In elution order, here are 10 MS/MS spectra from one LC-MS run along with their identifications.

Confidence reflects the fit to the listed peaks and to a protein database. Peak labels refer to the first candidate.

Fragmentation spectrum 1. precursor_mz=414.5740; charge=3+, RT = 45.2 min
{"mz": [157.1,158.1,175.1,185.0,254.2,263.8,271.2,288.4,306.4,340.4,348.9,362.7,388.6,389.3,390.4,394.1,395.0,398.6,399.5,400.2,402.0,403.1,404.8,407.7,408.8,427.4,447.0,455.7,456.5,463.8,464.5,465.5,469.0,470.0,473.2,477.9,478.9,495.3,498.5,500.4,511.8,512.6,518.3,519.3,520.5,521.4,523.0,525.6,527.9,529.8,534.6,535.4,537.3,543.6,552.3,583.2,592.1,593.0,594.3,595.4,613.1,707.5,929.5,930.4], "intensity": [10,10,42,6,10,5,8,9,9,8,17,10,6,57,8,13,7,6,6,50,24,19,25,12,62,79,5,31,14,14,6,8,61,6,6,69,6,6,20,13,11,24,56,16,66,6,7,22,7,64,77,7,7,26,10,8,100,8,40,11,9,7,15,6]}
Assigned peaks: [(175.1, "y1 +R"), (288.4, "y2 +L"), (389.3, "y3 +T"), (518.3, "y4 +E"), (929.5, "y9"), (465.5, "y9++"), (543.6, "y10++ +R"), (306.4, "b6++"), (427.4, "b8++ +IE"), (477.9, "b9++ +T"), (534.6, "b10++ +L"), (158.1, "y1-NH3"), (271.2, "y2-NH3"), (500.4, "y4-H2O"), (456.5, "y9-H2O++"), (537.3, "b5-NH3"), (469.0, "b9-H2O++"), (525.6, "b10-H2O++"), (157.1, "y1-H2O or b2++"), (362.7, "b7++ or y10+++"), (408.8, "prec-H2O+++"), (390.4, "y3 isotope"), (519.3, "y4 isotope"), (930.4, "y9 isotope")]
Likeliest peptide: RRPSGGIETLR
Probability: 0.99

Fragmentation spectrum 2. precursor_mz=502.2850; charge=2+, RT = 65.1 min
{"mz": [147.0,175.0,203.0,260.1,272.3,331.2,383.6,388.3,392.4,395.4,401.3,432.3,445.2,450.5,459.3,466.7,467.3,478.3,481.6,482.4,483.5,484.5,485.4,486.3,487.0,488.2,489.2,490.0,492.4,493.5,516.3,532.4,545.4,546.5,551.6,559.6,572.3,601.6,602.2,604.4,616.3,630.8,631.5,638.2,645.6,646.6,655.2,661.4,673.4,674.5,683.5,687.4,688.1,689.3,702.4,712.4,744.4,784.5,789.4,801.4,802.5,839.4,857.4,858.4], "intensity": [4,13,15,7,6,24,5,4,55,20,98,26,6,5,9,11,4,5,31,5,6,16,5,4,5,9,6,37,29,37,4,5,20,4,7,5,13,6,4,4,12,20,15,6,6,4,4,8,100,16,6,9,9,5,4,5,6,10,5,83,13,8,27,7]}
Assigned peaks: [(147.0, "y1 +K"), (260.1, "y2 +I"), (432.3, "y4 +TA"), (545.4, "y5 +L"), (616.3, "y6 +A"), (673.4, "y7 +G"), (801.4, "y8 +Q"), (401.3, "y8++"), (466.7, "y9++ +M"), (203.0, "b2 +AM"), (388.3, "b4 +QG"), (572.3, "b6 +AL"), (744.4, "b8 +TA"), (857.4, "b9 +I"), (784.5, "y8-NH3"), (392.4, "y8-H2O++"), (655.2, "b7-H2O"), (839.4, "b9-H2O"), (175.0, "a2"), (331.2, "y3 or b3"), (493.5, "prec-H2O++"), (546.5, "y5 isotope"), (674.5, "y7 isotope"), (802.5, "y8 isotope"), (858.4, "b9 isotope")]
Likeliest peptide: AMQGALTAIK
Probability: 0.99

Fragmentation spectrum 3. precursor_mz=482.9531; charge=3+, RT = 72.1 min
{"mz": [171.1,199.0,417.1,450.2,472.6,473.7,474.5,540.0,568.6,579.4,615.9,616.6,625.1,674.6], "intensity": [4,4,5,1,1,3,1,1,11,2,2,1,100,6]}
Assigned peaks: [(568.6, "y9++"), (625.1, "y10++ +L"), (674.6, "y11++ +V"), (199.0, "b2 +VV"), (615.9, "y10-H2O++"), (171.1, "a2")]
Likeliest peptide: VVLGDIRDKLYR
Probability: 0.90

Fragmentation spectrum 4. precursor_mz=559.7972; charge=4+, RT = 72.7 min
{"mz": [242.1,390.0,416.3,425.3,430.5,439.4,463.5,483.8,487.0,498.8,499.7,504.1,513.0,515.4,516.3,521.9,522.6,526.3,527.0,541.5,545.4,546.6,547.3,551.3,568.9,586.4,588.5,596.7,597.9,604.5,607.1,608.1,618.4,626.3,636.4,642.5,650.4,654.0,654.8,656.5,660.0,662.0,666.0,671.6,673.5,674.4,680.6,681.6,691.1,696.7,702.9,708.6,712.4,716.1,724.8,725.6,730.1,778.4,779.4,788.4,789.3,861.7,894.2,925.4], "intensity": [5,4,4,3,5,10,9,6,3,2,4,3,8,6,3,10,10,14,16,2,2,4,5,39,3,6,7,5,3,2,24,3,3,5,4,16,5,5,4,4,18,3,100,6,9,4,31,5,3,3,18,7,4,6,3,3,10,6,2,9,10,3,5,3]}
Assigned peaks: [(416.3, "y3 +QLR"), (515.4, "y4 +V"), (586.4, "y5 +A"), (673.5, "y6 +S"), (788.4, "y7 +D"), (925.4, "y8 +H"), (463.5, "y8++"), (680.6, "y12++"), (730.1, "y13++ +V"), (666.0, "y18+++"), (650.4, "b6"), (778.4, "b7 +K"), (439.4, "b8++ +V"), (551.3, "b15+++"), (513.0, "b9++ or y9++"), (607.1, "y11++ or b11++"), (516.3, "y4 isotope"), (674.4, "y6 isotope"), (779.4, "b7 isotope")]
Likeliest peptide: LQAHAEKVFGMVHDSAVQLR
Probability: 0.99

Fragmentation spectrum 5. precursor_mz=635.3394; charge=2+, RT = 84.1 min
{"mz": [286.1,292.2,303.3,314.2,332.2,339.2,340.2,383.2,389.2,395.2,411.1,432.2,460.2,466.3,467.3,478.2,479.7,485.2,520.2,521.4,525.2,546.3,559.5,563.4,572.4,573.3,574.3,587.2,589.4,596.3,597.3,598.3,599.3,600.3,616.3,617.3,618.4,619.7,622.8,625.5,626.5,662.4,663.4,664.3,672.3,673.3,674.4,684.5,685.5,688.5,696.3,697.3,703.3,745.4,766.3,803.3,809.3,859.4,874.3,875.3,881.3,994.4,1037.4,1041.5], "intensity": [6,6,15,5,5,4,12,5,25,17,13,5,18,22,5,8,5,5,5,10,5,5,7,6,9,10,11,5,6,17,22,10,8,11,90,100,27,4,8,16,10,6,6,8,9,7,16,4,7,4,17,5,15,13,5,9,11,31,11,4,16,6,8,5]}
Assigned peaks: [(389.2, "y3 +IEK"), (674.4, "y6 +DGI"), (745.4, "y7 +A"), (859.4, "y8 +N"), (411.1, "b4"), (525.2, "b5 +N"), (596.3, "b6 +A"), (881.3, "b9 +DGI"), (994.4, "b10 +I"), (485.2, "y4-NH3"), (383.2, "a4")]
Likeliest peptide: [Gln->pyro-Glu]-QSLVNADGIIEK
Probability: 0.99

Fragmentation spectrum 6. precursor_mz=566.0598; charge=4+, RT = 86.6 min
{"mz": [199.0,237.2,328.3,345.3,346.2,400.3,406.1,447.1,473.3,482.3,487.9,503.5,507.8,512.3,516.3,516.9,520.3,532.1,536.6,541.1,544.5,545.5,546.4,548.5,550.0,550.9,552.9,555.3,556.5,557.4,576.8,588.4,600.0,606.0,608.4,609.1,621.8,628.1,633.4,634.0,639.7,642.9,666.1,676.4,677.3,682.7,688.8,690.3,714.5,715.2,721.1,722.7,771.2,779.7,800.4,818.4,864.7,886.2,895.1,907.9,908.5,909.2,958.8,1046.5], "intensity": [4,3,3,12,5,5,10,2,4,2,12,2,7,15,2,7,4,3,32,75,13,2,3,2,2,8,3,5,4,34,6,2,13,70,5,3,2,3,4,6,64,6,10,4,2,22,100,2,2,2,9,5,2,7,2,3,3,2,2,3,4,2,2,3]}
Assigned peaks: [(473.3, "y4"), (588.4, "y5 +D"), (487.9, "y9++"), (544.5, "y10++ +I"), (608.4, "y11++ +K"), (406.1, "y11+++"), (666.1, "y12++ +D"), (779.7, "y14++ +NL"), (864.7, "y16++ +GL"), (606.0, "y17+++ +S"), (688.8, "y19+++ +FT"), (721.1, "y20+++ +P"), (199.0, "b2 +TP"), (447.1, "b4 +FT"), (1046.5, "b10"), (895.1, "b17++"), (345.3, "y3 or y6++"), (639.7, "y18+++ or b18+++"), (682.7, "y19-H2O+++ or y19-NH3+++")]
Likeliest peptide: TPFTSGLNLDKIGVETDKLGR
Probability: 0.99

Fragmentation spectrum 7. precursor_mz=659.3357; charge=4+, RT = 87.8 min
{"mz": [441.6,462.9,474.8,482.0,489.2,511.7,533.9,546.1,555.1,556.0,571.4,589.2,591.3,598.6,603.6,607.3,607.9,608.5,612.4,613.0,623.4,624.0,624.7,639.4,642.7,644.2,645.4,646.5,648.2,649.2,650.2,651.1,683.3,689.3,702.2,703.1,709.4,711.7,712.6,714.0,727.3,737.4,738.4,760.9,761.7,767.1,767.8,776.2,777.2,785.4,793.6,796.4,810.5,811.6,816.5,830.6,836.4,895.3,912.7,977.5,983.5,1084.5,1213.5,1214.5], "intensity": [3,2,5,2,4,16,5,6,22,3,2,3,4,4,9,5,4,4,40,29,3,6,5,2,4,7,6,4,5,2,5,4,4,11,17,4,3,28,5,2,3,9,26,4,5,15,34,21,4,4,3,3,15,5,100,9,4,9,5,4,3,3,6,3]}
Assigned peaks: [(796.4, "y7"), (612.4, "y11++"), (711.7, "y13++ +VV"), (776.2, "y14++ +E"), (912.7, "y17++ +DSA"), (689.3, "y19+++ +LK"), (738.4, "y20+++ +F"), (816.5, "y22+++ +FS"), (1084.5, "b10"), (1213.5, "b11 +E"), (511.7, "y9++ or y14-H2O+++"), (555.1, "y10++ or y5"), (767.1, "y14-H2O++ or y21+++"), (1214.5, "b11 isotope")]
Likeliest peptide: GMFSFLKDSAEVVDSPKLQAHAEK
Probability: 0.99

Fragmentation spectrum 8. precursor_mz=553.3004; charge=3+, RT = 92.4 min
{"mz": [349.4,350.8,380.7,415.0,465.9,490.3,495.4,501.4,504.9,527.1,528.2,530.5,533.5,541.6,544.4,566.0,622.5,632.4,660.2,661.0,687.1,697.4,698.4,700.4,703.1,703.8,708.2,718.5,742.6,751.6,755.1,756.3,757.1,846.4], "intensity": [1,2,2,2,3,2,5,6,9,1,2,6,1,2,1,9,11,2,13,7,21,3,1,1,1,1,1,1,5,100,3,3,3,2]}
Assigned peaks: [(632.4, "y6"), (380.7, "y7++ +K"), (465.9, "y9++ +AV"), (530.5, "y10++ +E"), (566.0, "y11++ +A"), (622.5, "y12++ +L"), (687.1, "y13++ +E"), (751.6, "y14++ +E"), (501.4, "y14+++"), (528.2, "b5"), (504.9, "b10-H2O++")]
Likeliest peptide: GVEELAEAVKVTMGPK
Probability: 0.99

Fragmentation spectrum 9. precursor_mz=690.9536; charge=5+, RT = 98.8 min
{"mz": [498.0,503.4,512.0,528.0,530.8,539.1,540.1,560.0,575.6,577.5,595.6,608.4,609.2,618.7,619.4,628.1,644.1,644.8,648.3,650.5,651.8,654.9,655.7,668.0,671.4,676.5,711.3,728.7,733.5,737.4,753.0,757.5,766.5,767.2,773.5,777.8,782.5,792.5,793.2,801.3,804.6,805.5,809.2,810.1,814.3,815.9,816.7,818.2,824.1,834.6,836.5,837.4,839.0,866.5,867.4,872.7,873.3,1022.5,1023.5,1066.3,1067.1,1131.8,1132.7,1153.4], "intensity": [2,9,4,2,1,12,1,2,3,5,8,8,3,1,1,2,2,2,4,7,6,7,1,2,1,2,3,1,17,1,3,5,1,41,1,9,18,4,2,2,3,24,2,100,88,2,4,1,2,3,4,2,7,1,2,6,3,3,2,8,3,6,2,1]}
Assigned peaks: [(503.4, "y9++"), (539.1, "y10++ +A"), (839.0, "y15++"), (733.5, "y19+++"), (767.2, "y20+++ +T"), (836.5, "b8"), (1022.5, "b9 +W"), (814.3, "b14++"), (805.5, "b14-H2O++"), (837.4, "b8 isotope"), (1023.5, "b9 isotope")]
Likeliest peptide: VVQVDHSAWMTDEEFAREMIAGVNPHIIKK
Probability: 0.90

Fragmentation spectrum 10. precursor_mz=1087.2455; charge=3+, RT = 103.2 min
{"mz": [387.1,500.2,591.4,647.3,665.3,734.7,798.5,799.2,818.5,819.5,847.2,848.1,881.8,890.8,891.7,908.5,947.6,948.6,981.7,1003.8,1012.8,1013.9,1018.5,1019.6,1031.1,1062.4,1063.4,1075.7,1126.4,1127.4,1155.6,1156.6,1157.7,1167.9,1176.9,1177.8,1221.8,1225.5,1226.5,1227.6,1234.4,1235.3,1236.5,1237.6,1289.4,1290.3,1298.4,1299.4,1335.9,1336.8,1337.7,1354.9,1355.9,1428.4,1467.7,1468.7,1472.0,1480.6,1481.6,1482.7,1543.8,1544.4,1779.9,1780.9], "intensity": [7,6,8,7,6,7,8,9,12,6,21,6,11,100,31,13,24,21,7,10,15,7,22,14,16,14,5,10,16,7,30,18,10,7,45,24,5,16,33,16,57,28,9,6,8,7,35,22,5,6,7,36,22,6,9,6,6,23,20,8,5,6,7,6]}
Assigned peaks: [(591.4, "y5"), (818.5, "y7 +QV"), (947.6, "y8 +E"), (1018.5, "y9 +A"), (1155.6, "y10 +H"), (1226.5, "y11 +A"), (1467.7, "y13 +LQ"), (734.7, "y13++"), (798.5, "y14++ +K"), (847.2, "y15++ +P"), (1779.9, "y16 +S"), (1012.8, "y18++ +ED"), (1126.4, "y21++ +AGV"), (1176.9, "y22++ +T"), (1234.4, "y23++ +D"), (1298.4, "y24++ +K"), (1472.0, "y27++ +SFL"), (665.3, "b6"), (908.5, "b8 +KD"), (1236.5, "b12"), (1480.6, "b14 +ED"), (1221.8, "b23++"), (1543.8, "b29++"), (1336.8, "y12-H2O"), (647.3, "b6-H2O"), (890.8, "y16++ or b25+++"), (1225.5, "y23-H2O++ or y23-NH3++"), (1354.9, "y25++ or y12"), (819.5, "y7 isotope"), (1019.6, "y9 isotope"), (1156.6, "y10 isotope"), (1227.6, "y11 isotope"), (1237.6, "b12 isotope"), (1468.7, "y13 isotope"), (1481.6, "b14 isotope"), (1780.9, "y16 isotope")]
Likeliest peptide: GLFSFLKDTAGVEDSPKLQAHAEQVFGLVR
Probability: 0.99

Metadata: Species: Lathyrus oleraceus. The sample: strain: k-3358 (low responsive); material: root; treatment: non-inoculated control; time: 4 weeks growth; medium: non-sterile soil. Enzymatic digestion was performed using trypsin. Acquisition: CID on LTQ Orbitrap. Fragments were measured at unit resolution, so match them within 0.5 m/z.